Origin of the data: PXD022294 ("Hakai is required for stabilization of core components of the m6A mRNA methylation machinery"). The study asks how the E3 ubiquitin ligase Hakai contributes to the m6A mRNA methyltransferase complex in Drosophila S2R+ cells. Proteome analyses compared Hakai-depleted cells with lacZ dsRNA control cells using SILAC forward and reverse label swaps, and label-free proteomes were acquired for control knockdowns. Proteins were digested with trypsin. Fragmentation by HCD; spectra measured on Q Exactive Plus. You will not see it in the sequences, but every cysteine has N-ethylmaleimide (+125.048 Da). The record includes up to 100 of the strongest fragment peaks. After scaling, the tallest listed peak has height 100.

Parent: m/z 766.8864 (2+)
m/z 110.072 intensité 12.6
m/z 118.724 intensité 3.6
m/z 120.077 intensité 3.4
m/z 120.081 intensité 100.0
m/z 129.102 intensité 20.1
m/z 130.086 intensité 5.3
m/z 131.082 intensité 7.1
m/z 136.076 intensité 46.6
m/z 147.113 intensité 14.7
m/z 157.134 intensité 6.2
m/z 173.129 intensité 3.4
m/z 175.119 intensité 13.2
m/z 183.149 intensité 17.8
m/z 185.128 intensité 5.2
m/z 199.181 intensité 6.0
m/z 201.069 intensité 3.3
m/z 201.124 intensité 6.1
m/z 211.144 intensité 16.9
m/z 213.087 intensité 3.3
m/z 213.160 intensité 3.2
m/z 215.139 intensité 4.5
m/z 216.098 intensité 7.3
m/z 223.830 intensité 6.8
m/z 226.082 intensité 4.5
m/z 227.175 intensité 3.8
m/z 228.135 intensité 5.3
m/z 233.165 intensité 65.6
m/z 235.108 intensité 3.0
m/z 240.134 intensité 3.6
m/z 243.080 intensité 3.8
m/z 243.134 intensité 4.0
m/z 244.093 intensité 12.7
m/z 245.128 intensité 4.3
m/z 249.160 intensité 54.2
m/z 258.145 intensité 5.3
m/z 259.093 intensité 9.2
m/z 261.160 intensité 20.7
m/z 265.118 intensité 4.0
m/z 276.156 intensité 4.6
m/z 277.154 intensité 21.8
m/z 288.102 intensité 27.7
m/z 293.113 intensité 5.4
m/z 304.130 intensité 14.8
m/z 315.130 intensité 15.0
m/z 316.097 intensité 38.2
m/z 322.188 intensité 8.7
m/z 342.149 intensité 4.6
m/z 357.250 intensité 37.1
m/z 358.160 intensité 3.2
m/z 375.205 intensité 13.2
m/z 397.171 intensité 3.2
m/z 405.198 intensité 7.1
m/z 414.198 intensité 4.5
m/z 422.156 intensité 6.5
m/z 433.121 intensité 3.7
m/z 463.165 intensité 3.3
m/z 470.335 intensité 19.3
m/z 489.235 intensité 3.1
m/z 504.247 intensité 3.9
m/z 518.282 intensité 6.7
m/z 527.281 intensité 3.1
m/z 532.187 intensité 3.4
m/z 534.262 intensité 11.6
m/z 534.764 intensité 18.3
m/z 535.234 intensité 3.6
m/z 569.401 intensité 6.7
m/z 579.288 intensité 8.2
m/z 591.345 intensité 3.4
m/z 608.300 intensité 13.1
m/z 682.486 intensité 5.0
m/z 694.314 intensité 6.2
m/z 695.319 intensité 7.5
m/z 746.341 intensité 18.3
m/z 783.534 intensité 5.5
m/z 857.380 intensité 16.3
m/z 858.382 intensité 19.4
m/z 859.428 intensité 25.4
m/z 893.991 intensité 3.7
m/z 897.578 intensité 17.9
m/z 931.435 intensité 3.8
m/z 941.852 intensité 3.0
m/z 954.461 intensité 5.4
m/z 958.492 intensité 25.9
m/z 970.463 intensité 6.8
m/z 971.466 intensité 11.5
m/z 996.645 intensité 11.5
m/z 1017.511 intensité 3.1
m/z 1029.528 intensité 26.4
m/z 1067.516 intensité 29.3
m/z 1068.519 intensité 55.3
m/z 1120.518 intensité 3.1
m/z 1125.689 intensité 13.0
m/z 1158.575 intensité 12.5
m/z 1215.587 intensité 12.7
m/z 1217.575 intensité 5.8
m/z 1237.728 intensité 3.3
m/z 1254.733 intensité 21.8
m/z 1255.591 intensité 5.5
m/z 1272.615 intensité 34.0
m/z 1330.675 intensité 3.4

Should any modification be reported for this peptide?
Nope.

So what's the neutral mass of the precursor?
It comes to 1531.758 Da, via (m/z − 1.00728) × 2.

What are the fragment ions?
120.081 = imm F | 129.102 = y1-H2O+ | 130.086 = y1-NH3+ | 147.113 = y1+ | 233.165 = a2+ | 258.145 = y2-H2O+ | 261.160 = b2+ | 276.156 = y2+ | 315.130 = int. NEA | 375.205 = b3+ | 405.198 = y3+ | 414.198 = int. NEAV | 504.247 = b4+ | 518.282 = y4+ | 746.341 = y5+ | 859.428 = y6+ | 958.492 = y7+ | 1029.528 = y8+ | 1158.575 = y9+ | 1255.591 = y10-NH3+ | 1272.615 = y10+

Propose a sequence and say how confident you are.
FINEAVLCLEEK - confident
Likely also present: SCFPLYDQEFR/2 at m/z 765.34, with 175.119 = y1+ | 316.097 = b2+ | 322.188 = y2+ | 463.165 = b3+ | 579.288 = y4+ | 694.314 = y5+ | 857.380 = y6+ | 970.463 = y7+ | 1067.516 = y8+